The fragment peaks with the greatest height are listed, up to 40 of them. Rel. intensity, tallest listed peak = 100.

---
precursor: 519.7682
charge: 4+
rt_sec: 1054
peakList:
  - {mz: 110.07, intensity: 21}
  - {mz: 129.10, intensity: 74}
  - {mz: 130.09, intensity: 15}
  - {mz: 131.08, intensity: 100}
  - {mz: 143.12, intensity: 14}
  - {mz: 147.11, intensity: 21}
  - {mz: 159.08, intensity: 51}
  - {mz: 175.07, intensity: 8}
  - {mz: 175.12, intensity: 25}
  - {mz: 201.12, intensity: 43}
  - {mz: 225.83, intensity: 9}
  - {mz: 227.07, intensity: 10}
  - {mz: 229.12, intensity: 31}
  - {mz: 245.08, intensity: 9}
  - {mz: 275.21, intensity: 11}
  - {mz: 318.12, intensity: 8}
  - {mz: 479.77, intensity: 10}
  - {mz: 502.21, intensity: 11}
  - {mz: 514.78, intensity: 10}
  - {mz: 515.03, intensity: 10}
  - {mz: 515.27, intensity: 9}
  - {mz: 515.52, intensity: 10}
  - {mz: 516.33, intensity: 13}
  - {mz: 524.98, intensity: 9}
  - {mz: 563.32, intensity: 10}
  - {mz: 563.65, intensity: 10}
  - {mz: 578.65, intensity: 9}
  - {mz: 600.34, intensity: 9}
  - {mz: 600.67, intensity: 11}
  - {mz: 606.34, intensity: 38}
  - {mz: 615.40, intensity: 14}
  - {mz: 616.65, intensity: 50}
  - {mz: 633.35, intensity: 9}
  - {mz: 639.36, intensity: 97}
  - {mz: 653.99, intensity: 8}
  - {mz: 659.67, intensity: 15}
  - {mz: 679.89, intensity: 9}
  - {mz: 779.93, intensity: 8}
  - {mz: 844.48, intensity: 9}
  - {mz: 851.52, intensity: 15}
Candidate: VEDSSSNGQAHIHVVGVK[Carbamidomethyl]R
Assignment confidence: uncertain, 40%
Other possibilities: none of these [uncertain, 60%]
Observed mass: 2075.044 Da
Fragment matches: y1 175.12, y4 516.33, y5 615.40, y7 851.52, y14²⁺ 779.93, y17³⁺ 616.65, y18³⁺ 659.67, b2 229.12, a2 201.12, parent-H2O⁴⁺ 515.27, parent-NH3⁴⁺ 515.52, immonium H 110.07

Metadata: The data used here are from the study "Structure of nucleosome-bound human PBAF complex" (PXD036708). The sample originates from Homo sapiens. Sample conditions: strain: Expi293F; material: purified recombinant PBAF complex bound to acetylated nucleosome; treatment: DSS cross-linking with ADP-BeF3. Proteins were proteolysed with trypsin. Tandem mass spectra were obtained on Q Exactive by means of HCD fragmentation.